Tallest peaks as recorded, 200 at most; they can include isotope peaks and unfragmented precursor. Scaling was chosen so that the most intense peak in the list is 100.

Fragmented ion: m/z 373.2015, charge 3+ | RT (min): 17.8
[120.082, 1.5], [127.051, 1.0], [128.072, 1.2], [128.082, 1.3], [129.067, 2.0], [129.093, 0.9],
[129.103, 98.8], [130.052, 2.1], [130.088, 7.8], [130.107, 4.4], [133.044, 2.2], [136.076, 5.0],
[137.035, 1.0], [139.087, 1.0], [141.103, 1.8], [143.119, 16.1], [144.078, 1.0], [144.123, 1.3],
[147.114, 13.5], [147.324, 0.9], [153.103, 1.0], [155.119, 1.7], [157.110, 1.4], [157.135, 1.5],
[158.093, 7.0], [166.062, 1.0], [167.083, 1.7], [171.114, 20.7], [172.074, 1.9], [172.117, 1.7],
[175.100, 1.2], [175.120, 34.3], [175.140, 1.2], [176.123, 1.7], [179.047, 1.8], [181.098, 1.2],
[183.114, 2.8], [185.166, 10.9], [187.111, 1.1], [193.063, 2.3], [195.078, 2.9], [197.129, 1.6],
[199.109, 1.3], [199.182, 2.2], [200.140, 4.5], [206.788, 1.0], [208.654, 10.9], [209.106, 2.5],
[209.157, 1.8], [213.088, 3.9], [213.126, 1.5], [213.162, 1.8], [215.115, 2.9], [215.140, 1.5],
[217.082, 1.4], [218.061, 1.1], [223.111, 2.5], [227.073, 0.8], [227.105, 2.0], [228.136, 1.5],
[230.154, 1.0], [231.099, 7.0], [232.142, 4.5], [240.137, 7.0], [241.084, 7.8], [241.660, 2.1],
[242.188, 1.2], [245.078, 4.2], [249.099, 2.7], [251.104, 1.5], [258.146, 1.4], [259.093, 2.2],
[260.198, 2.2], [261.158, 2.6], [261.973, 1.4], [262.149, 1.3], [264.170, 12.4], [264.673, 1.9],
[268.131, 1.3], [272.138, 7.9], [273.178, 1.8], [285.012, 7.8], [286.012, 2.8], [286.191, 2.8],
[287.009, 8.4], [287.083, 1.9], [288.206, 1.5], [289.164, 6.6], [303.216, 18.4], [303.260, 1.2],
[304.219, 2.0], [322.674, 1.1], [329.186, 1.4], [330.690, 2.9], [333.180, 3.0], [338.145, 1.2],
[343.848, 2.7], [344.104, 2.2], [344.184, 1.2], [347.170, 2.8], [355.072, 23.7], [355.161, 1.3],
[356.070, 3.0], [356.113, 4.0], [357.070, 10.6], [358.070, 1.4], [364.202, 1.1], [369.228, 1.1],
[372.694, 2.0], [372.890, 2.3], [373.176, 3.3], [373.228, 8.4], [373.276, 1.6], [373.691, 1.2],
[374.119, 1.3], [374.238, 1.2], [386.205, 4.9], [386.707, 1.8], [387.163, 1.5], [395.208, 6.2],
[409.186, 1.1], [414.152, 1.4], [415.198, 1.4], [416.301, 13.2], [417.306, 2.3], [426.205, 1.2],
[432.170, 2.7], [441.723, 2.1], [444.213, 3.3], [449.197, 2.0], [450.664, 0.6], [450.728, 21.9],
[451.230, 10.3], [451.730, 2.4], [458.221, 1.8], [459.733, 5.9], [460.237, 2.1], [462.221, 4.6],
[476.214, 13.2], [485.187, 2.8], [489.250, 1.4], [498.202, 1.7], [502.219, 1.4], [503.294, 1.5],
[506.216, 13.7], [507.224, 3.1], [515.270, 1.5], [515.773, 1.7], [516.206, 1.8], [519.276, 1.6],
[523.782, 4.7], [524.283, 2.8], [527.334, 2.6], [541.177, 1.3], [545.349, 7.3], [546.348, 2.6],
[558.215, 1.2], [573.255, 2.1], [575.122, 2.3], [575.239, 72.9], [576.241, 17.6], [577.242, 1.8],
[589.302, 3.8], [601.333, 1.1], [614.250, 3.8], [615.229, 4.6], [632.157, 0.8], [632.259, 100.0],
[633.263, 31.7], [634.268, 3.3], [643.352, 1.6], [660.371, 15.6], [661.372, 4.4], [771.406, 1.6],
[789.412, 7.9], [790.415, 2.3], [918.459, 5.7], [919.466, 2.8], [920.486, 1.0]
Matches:
1) AKEEDELKR	99%
Chemical formula: C46H80N14O18 | Precursor mass error: +4.6 ppm | Matched intensity: 26% | Cleavages seen: 8 of 8 | From protein: Troponin T (692913, A0A8R2C620) | Position in protein: 68-76 | Measured neutral mass: 1116.583 Da
Ion assignments: 157.11 y1-18, 158.09 y1-17, 175.12 y1, 176.12 y1 M+1, 183.11 b2-17, 200.14 b2, 208.65 y3^2, 209.16 y3^2 M+1, 264.17 y4-18^2, 264.67 y4-18^2 M+1, 273.18 y4^2, 286.19 y2-17, 303.22 y2, 304.22 y2 M+1, 329.19 b3, 330.69 y5^2, 356.11 EED-18 internal, 374.12 EED internal, 386.21 y6-18^2, 386.71 y6-18^2 M+1, 395.21 y6^2, 416.30 y3, 417.31 y3 M+1, 450.73 y7-18^2, 451.23 y7-18^2 M+1, 451.73 y7-18^2 M+2, 459.73 y7^2, 460.24 y7^2 M+1, 502.22 KEED internal, 515.27 y8-17^2, 515.77 y8-17^2 M+1, 523.78 y8^2, 524.28 y8^2 M+1, 527.33 y4-18, 545.35 y4, 546.35 y4 M+1, 573.26 b5, 660.37 y5, 661.37 y5 M+1, 771.41 y6-18, 789.41 y6, 790.42 y6 M+1, 918.46 y7, 919.47 y7 M+1

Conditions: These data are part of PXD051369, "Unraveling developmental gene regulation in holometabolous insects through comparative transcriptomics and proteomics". The sample derives from Bombyx mori. Experimental condition: material: whole animal; time: egg, freshly laid (white); stage: egg. Digestion of the proteins employed trypsin. Spectra from Orbitrap Exploris 480, fragmentation method HCD.